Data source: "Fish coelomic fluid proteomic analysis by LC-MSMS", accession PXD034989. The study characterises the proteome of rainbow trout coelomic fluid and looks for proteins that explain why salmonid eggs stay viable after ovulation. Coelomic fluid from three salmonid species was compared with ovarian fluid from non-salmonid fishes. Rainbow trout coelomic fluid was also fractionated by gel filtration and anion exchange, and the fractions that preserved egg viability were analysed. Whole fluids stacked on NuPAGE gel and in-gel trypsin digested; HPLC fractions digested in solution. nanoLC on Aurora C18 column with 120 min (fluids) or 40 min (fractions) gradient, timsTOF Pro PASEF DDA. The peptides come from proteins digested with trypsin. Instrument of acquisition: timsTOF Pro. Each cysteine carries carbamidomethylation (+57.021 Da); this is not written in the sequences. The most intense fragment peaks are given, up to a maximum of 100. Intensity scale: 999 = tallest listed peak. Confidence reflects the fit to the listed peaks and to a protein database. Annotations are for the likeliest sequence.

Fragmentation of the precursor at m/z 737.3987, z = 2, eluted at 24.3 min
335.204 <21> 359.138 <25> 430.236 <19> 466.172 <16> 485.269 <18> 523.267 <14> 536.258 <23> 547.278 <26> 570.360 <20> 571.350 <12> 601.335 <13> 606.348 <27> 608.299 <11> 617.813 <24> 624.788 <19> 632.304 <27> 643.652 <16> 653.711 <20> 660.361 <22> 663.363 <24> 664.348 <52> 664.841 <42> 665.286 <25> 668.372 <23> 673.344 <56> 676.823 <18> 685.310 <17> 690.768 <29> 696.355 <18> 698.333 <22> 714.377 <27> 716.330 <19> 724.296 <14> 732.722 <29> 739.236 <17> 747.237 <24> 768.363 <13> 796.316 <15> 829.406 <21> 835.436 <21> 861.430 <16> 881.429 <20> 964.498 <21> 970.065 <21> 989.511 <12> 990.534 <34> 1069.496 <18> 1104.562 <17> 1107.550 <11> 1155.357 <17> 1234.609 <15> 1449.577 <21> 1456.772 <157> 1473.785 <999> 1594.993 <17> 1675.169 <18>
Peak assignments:
ion	m/z
y5+	660.36
y8+	989.51
y9+	1104.56
y11++	673.34
b4+	485.27
b11++	664.35
y10-NH3++	608.30
y11-NH3++	664.84
prec+	1473.79
Peptide candidates:
#1 KLQDLTDRDLEK	fairly confident
Modifications: none
Molecular formula: C62H108N18O23
Calculated mass: 1472.7835 Da
Error: -0.4 ppm
Bonds covered: 5 of 11
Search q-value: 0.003
Neutral mass: 1472.783 Da
Residues whose order the peaks leave open: L2-Q3, L5-D7, R8-E11